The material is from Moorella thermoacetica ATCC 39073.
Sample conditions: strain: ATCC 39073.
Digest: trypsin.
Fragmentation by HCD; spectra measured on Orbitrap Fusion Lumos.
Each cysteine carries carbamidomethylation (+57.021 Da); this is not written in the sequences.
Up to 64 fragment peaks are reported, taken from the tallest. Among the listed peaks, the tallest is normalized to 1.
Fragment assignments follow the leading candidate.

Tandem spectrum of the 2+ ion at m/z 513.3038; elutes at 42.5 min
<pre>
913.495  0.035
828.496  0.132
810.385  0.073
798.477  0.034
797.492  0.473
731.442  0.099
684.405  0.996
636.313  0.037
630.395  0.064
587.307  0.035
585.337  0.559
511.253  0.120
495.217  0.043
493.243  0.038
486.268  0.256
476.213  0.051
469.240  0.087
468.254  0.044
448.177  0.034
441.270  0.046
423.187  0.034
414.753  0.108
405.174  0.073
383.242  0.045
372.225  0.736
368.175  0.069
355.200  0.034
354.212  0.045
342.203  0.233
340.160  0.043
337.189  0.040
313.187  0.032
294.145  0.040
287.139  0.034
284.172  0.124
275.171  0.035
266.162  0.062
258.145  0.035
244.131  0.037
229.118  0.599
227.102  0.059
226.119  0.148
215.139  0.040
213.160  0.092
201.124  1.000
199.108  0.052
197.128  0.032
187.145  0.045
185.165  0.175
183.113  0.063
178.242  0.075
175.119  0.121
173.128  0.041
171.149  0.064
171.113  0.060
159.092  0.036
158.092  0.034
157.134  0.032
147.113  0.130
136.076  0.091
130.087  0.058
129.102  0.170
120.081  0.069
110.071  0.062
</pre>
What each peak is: y1 +K (147.11), y2 +Q (275.17), y3 +P (372.23), y4 +N (486.27), y5 +V (585.34), y6 +V (684.41), y7 +I (797.49), b2 +DL (229.12), b3 +I (342.20), b4 +V (441.27), y1-H2O (129.10), y1-NH3 (130.09), y2-NH3 (258.15), y3-H2O (354.21), y3-NH3 (355.20), y4-H2O (468.25), y4-NH3 (469.24), a2 (201.12), int. IV-CO (185.17), int. IV (213.16), int. PQ (226.12), int. VVN (313.19), int. NPQ (340.16)
Peptide: DLIVVNPQK
Certainty: firm
Modifications: none
Formula: C46H80N12O14
Precursor error: +1.3 ppm
Bonds covered: 7 of 8
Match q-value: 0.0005
Measured neutral mass: 1024.593 Da